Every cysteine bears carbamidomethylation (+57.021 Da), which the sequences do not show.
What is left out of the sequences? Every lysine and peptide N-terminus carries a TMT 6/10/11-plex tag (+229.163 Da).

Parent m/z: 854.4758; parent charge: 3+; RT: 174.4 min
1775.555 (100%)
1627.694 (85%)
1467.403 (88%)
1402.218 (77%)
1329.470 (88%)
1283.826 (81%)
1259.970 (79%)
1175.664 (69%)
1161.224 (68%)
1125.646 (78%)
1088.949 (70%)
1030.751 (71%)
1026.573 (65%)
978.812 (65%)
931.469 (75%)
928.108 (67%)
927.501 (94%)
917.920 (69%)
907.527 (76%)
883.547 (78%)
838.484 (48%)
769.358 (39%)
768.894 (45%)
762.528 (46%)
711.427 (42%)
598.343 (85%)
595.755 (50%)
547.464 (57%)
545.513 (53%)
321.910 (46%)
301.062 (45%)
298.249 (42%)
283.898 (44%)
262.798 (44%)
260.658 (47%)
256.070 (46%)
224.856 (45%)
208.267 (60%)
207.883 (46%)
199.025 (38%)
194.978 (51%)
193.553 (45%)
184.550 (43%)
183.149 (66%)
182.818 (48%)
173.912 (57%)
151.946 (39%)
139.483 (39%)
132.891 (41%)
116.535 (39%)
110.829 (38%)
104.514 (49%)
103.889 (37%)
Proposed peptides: {"DVPGLDTVVPLESTAAYDIK": "probable, 90%"}
Theoretical neutral mass: 2560.4042 Da; Precursor error: +0.5 ppm; Share of listed intensity explained: 13%; Bond coverage: 6 of 19; Residues the ladder does not order: D1-G4, D6-T7, P10-A15, A16-K20
Marked peaks: 598.343 b4, 711.427 b5, 838.484 y5, 927.501 b7, 1026.573 b8, 1125.646 b9

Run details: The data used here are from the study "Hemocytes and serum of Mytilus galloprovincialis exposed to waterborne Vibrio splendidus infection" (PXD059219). In terms of species, the sample is from Mytilus galloprovincialis. Proteolytic enzyme: trypsin. Acquisition instrument: LTQ Orbitrap Elite.